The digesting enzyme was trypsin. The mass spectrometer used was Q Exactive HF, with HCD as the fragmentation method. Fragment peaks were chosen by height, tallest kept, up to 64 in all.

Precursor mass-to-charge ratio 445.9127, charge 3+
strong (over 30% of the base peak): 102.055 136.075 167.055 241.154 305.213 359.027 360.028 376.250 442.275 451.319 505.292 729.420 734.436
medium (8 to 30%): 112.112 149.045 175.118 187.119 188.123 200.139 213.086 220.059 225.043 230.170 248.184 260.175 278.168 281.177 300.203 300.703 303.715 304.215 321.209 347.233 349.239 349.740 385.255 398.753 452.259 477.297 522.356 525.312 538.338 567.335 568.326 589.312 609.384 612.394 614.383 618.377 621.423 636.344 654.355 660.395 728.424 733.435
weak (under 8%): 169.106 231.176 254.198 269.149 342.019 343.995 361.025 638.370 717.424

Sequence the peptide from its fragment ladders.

Neutral mass 1334.716 Da (precursor m/z 445.9127, 3+).

y-ion series, C-terminus onward, starting at 19.018 (water plus a proton):
y1 175.118: +156.100 = R
y3 385.255: +210.137 = a mass that would fit L/I + P
y4 442.275: +57.020 = G
y5 589.312: +147.037 = M(+15.99)
What is left from the last y ion to MH+: 746.41 = a gap, not read here

b ions, from the N-terminus, starting at a proton (1.007):
b1 376.250: +375.243 = A with the terminal +304.21
b2 505.292: +129.042 = E
b3 618.377: +113.085 = L/I

The complement of y 589.312 lies 129.04 from b 618.377: E

Partial sequence: [TMTpro]-AELEM[Oxidation]G[210.137]R. I and L are not distinguished.

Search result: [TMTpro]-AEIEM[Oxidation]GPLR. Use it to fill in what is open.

210.137 = PL (calculated 210.137)
The whole peptide comes to 1334.719 Da, against 1334.716 measured.

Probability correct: 0.99
Peak assignments: 102.055: imm E | 175.118: y1 | 305.213: intact tag | 376.250: b1 | 385.255: y3 | 442.275: y4 | 477.297: a2 | 505.292: b2 | 525.312: y5-CH4SO | 589.312: y5 | 618.377: b3 | 654.355: y6-CH4SO